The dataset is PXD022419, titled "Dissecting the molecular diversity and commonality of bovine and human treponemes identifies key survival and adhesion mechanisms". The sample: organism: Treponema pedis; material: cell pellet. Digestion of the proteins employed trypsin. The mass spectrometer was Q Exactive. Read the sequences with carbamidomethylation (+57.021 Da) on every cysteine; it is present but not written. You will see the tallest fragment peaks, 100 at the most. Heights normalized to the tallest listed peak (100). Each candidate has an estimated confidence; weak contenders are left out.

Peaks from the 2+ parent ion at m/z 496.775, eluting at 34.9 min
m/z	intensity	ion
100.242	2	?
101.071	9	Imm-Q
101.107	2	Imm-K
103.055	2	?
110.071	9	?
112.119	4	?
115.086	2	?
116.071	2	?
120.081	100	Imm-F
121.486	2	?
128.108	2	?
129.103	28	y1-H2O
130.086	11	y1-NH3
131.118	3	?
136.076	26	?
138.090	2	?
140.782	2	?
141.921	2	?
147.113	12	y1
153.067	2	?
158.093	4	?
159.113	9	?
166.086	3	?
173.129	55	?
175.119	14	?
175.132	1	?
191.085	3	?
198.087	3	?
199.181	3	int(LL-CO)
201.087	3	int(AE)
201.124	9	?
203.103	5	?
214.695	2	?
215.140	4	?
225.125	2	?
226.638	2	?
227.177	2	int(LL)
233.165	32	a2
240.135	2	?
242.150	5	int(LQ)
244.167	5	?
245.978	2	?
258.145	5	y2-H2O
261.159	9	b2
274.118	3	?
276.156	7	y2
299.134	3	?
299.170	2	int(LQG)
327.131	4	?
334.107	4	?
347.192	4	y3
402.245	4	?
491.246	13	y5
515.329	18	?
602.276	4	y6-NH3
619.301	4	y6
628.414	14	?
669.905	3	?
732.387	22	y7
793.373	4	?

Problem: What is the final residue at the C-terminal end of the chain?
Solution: The residue is lysine (K).

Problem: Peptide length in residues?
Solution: The peptide is 9 residues long.

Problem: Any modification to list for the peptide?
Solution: No, none to report.

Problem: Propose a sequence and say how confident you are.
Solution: FLLQGSAEK (confidence 0.99)

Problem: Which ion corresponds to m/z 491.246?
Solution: The m/z 491.246 peak is y5, meaning the last 5 residues (GSAEK), charge 1+.

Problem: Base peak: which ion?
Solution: m/z 120.081 is assigned as Imm-F, that is, the immonium ion of phenylalanine.

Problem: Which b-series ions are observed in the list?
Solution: b2.